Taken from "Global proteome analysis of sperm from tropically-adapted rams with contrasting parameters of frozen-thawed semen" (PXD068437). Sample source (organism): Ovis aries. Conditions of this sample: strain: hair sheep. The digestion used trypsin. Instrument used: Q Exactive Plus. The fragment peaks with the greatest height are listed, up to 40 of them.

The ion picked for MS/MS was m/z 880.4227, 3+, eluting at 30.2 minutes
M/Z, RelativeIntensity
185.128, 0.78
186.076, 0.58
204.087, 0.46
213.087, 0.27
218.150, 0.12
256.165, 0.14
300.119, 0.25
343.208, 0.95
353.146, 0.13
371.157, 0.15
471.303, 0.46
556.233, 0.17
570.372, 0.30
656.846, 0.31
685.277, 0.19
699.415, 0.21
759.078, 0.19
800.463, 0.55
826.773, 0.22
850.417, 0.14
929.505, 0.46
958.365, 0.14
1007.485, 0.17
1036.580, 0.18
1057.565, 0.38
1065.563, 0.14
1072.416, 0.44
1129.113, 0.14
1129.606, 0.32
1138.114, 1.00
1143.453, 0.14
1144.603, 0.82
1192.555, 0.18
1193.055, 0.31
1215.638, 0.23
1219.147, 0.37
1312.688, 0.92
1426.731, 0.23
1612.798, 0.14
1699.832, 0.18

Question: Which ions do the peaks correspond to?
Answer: y3 +PAR 343.208 | y4 +K 471.303 | y5 +V 570.372 | y6 +E 699.415 | y7 +T 800.463 | y8 +E 929.505 | y9 +Q 1057.565 | y10 +S 1144.603 | y11 +A 1215.638 | y12 +P 1312.688 | y12^2+ 656.846 | y13 +N 1426.731 | y15 +GE 1612.798 | y16 +S 1699.832 | y16^2+ 850.417 | y19^2+ +GQE 1007.485 | y23^2+ 1192.555 | b2 +AL 185.128 | b3 +A 256.165 | int. PD 213.087 | int. PDS 300.119 | int. APDS 371.157 | int. PDSAGQ 556.233 | y23^2+ isotope 1193.055

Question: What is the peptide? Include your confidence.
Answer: {"ALAPDSAGQESGENPASQETEVKPAR": "99%"}

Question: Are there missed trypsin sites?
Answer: None were missed.

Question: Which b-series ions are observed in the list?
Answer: b2 and b3.

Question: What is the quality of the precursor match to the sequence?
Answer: We calculate m/z 880.4230, so the error is -0.3 ppm.

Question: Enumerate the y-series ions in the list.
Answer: y3, y4, y5, y6, y7, y8, y9, y10, y11, y12, y13, y15, y16, y19 and y23.